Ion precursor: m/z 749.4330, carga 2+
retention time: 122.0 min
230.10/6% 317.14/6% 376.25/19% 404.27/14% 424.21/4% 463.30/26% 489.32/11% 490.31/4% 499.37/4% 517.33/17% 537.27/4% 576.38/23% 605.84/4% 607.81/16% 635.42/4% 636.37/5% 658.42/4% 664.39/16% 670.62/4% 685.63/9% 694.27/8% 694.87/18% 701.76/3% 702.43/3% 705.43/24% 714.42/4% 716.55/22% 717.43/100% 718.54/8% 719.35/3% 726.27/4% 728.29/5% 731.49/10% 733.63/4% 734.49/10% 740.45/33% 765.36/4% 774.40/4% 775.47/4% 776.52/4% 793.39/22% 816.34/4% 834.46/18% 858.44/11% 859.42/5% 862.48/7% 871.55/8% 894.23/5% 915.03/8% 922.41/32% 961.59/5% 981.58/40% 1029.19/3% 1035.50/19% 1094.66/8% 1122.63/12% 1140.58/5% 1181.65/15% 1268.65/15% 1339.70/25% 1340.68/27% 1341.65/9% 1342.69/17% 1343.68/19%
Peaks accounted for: 463.30: y(2) | 576.38: y(3) | 705.43: y(4) | 834.46: y(5) | 981.58: y(6) | 1094.66: y(7) | 1181.65: y(8) | 317.14: b(1) | 404.27: b(2) | 517.33: b(3) | 664.39: b(4) | 793.39: b(5) | 922.41: b(6) | 1035.50: b(7) | 1122.63: b(8) | 499.37: b(3)-H2O | 775.47: b(5)-H2O | 489.32: a(3) | 636.37: a(4) | 765.36: a(5) | 376.25: y(1) or a(2) | 740.45: precursor-H2O^2+
Ranked matches:
- [TMT6plex]-SSIFEEISK[TMT6plex] [99%]
Mods: a TMT 6/10/11-plex tag on the N-terminus and a TMT 6/10/11-plex tag on K9
Calculated monoisotopic mass: 1496.8492 Da
Mass error: +1.5 ppm
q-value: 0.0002
Protein match: Spatacsin (SPG11, Q96JI7)
Location: 2375-2383
Organism: Homo sapiens

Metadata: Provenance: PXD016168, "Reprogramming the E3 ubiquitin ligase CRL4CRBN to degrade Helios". Sampled organism(s): Homo sapiens. Sample conditions: run type: fraction series; strain: Jurkat; material: cells; health: T-cell acute lymphoblastic leukemia cell line; time: 4 hours; tmt channels: vehicle (DMSO) x3, ALV1 1 µM, ALV2 1 µM; fraction: 1. Cleaved with trypsin. Instrument: Orbitrap Fusion Lumos (fragmentation by CID). Fragment masses are of low resolution, good to about 0.5 m/z.